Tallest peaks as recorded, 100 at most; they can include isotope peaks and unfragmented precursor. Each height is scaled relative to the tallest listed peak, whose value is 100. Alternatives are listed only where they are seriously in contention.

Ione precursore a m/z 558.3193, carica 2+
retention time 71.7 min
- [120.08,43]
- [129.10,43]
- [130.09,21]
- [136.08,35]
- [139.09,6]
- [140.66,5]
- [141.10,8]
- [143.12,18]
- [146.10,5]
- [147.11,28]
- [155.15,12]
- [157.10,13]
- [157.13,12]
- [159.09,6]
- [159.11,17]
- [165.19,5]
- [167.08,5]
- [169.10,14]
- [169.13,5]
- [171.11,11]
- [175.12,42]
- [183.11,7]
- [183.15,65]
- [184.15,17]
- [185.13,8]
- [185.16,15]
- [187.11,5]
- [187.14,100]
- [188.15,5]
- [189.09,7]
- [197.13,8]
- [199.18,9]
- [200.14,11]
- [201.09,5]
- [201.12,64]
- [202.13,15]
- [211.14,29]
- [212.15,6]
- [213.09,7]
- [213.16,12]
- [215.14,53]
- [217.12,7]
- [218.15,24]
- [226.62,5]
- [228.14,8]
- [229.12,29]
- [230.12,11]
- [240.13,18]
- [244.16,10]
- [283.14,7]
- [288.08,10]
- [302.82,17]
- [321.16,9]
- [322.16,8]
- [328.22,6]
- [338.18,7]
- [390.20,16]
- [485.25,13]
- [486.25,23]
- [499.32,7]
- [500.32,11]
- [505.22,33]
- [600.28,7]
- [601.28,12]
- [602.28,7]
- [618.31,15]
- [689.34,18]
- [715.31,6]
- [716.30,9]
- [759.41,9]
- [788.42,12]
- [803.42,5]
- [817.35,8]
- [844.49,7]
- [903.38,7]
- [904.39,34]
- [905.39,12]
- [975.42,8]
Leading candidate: TLLVALN[+0.9840]GDAK [almost certain, 99%]
Modifications: deamidation on N7 | Formula: C49H86N12O17 | Monoisotopic mass: 1114.6234 Da | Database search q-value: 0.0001 | Protein: Cys-tRNA(Pro)/Cys-tRNA(Cys) deacylase (PMI2176, B4F1P4) | Residues: 47-57
Fragment ions: 129.10 y1-H2O, 130.09 y1-NH3, 147.11 y1, 187.14 a2, 188.15 a2 iso1, 197.13 b2-H2O, 200.14 y2-H2O, 201.12 y2-NH3, 202.13 y2-NH3 iso1, 215.14 b2, 218.15 y2, 288.08 int. N[+0.9840]GD, 328.22 b3, 390.20 y4, 505.22 y5, 601.28 y6-NH3, 602.28 y6-NH3 iso1, 618.31 y6, 689.34 y7, 788.42 y8

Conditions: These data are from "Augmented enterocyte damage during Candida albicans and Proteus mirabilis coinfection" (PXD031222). Species in the dataset: Candida albicans and Proteus mirabilis HI4320. Enzymatic digestion was performed using trypsin. The spectra were recorded on Q Exactive HF.